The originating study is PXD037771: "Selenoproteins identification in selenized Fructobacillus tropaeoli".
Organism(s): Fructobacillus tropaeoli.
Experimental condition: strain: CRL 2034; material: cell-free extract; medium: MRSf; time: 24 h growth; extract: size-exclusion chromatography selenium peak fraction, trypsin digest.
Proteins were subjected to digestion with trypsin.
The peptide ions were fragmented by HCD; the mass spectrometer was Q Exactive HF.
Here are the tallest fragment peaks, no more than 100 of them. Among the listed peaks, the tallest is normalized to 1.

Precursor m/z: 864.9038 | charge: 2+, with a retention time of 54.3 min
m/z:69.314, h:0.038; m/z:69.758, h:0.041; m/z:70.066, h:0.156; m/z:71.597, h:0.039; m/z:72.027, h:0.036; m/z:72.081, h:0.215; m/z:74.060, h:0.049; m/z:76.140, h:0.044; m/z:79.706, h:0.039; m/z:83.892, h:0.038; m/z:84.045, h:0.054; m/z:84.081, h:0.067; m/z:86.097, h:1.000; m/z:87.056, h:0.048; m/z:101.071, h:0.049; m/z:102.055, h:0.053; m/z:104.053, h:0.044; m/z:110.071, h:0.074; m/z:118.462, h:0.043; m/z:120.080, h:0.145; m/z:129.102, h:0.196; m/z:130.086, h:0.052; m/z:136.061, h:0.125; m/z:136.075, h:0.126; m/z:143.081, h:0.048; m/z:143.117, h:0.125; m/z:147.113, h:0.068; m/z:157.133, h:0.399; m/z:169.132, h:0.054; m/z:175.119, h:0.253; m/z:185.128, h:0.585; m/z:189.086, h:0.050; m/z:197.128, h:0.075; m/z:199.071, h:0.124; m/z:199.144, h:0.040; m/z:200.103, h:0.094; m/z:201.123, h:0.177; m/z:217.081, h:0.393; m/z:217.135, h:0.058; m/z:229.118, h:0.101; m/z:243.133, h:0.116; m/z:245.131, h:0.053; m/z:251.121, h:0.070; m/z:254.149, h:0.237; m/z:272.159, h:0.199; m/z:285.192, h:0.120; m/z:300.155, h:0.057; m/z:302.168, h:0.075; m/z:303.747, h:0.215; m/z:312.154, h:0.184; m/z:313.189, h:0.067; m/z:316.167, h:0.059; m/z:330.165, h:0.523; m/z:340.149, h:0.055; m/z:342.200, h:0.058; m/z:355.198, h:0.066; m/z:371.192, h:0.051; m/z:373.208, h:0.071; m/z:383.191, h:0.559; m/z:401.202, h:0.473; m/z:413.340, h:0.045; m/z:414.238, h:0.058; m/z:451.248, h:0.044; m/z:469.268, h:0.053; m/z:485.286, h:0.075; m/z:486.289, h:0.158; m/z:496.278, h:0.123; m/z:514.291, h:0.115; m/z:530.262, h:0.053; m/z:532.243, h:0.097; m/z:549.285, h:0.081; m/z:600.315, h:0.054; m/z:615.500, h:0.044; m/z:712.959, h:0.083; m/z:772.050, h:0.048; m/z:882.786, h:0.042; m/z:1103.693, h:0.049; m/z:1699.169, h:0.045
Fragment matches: y1 at 175.119; y4 at 549.285; b2 at 185.128; b3 at 272.159; b4 at 401.202; b5 at 514.291; y4-CH4SO at 485.286; b3-H2O at 254.149; b4-H2O at 383.191; b5-H2O at 496.278; a2 at 157.133; a4 at 373.208; a5 at 486.289; int SE-CO at 189.086; int SE-H2O at 199.071; int LS at 201.123; int SE at 217.081; int IM-CO at 217.135; int EI at 243.133; int IM at 245.131; int LSE-H2O at 312.154; int LSE at 330.165; immonium E-H2O at 84.045; immonium L/I at 86.097; immonium N at 87.056; immonium E at 102.055; immonium M at 104.053; immonium F at 120.080
Proposed peptide: ALSEIMFGSEDNM[+15.9949]IR 85% or ALSEIM[+15.9949]FGSEDNMIR 5%
The doubt is over which residue is modified.
Modified residues: oxidation on M13
Chemical formula: C72H117N19O26S2
Precursor mass error: +4.2 ppm
Backbone bonds with an ion: 6 of 14
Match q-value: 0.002
From protein: ATP-binding subunit ClpA (ClpA) (FTRO_0050940, A0A3F3H046)
Protein positions: 564-578
Taxon: Fructobacillus tropaeoli
Measured neutral mass: 1727.793 Da
Order taken from the database: A1-L2, M6-D11, N12-I14